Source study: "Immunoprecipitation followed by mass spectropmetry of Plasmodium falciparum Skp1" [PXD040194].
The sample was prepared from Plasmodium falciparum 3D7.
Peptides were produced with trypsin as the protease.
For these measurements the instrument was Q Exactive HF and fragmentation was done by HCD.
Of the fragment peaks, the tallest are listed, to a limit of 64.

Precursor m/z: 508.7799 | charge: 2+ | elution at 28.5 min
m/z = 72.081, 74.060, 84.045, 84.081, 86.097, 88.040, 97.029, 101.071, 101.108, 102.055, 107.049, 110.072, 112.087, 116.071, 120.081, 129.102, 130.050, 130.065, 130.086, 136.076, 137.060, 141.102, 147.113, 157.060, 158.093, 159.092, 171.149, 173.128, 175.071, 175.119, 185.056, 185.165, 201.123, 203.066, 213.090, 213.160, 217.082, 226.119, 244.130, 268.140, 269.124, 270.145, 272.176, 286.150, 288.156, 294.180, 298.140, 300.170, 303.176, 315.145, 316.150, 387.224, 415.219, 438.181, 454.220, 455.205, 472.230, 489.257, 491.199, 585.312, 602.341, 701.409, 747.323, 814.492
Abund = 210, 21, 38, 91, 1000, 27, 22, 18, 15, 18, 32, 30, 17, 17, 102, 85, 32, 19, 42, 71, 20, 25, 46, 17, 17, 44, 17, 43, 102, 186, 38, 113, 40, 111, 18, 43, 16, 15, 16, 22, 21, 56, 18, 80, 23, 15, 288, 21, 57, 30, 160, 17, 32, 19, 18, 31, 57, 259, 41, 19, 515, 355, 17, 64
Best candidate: DSLVIWQR (secure, 99%)
Theoretical neutral mass: 1015.5451 Da
Precursor mass error: +0.2 ppm
Share of listed intensity explained: 80%
Cleavages seen: 6 of 7
Protein match: Glycerol-3-phosphate dehydrogenase [NAD(+)] (PF3D7_1216200, Q8I5P5)
Protein's organism: Plasmodium falciparum
Neutral mass: 1015.545 Da
Order taken from the database: D1-S2
Peak annotations: imm. V at 72.081, imm. Q-17 at 84.045, imm. L/I at 86.097, a_1 at 88.040, imm. Q at 101.071, imm. R-17 at 112.087, y_1-17 at 158.093, imm. W at 159.092, int. SL-28 at 173.128, a_2 at 175.071, y_1 at 175.119, b_2-18 at 185.056, int. LV-28 at 185.165, int. SL at 201.123, b_2 at 203.066, int. LV at 213.160, int. IW-28 at 272.176, y_2-17 at 286.150, a_3 at 288.156, b_3-18 at 298.140, int. IW at 300.170, y_2 at 303.176, int. WQ at 315.145, b_3 at 316.150, a_4 at 387.224, b_4 at 415.219, y_3-17 at 472.230, y_3 at 489.257, y_4-17 at 585.312, y_4 at 602.341, y_5 at 701.409, y_6 at 814.492